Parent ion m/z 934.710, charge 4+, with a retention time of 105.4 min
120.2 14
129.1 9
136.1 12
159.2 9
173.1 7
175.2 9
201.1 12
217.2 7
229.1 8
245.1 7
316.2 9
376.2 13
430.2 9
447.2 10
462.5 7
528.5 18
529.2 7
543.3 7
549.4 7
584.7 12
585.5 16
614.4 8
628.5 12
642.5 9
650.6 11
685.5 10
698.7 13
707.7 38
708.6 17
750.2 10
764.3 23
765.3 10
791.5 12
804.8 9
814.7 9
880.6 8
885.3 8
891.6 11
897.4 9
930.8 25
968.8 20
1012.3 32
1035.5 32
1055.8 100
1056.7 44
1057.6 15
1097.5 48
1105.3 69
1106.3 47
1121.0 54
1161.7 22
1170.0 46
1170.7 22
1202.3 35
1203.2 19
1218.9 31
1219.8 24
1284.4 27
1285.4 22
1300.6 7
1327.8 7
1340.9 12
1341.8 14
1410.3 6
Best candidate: MPFAWTAIHLMNIVSSAGSLERDSTEVEISTGER with an M+1 precursor
Confidence in the match: 60%
Also possible: MPFAWTAIHLMN[Deamidated]IVSSAGSLERDSTEVEISTGER 5%
The 1 Da shift has two readings: isotope or deamidation.
Matched peaks (best match):
120.2: F immonium
159.2: W immonium
175.2: y1
201.1: a2
229.1: b2
376.2: b3
447.2: b4
462.5: y4
528.5: b9(2+)
549.4: y5
584.7: b10(2+)
650.6: b11(2+)
707.7: b12(2+)
764.3: b13(2+)
791.5: y7
968.8: y18(2+)
1012.3: y19(2+)
1055.8: y20(2+)
1105.3: y21(2+)
1161.7: y22(2+)
1170.0: y32(3+)
1202.3: y33(3+)
1218.9: y23(2+)
1284.4: y24(2+)
1340.9: y25(2+)

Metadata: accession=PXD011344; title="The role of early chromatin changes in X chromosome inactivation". The sample comes from Mus musculus. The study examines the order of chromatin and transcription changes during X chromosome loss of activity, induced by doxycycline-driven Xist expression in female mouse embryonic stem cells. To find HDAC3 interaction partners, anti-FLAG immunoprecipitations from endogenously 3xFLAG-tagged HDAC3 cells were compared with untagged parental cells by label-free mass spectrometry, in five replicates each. Experimental condition: strain: TX1072 female embryonic stem cell line or derived clone; material: embryonic stem cell nuclear extract; extract: anti-FLAG immunoprecipitation, on-bead digest. Digestion protease: trypsin. Mass spectrometer: Orbitrap Fusion. Fragmentation method: HCD. Fragments were measured at unit resolution, so match them within 0.5 m/z.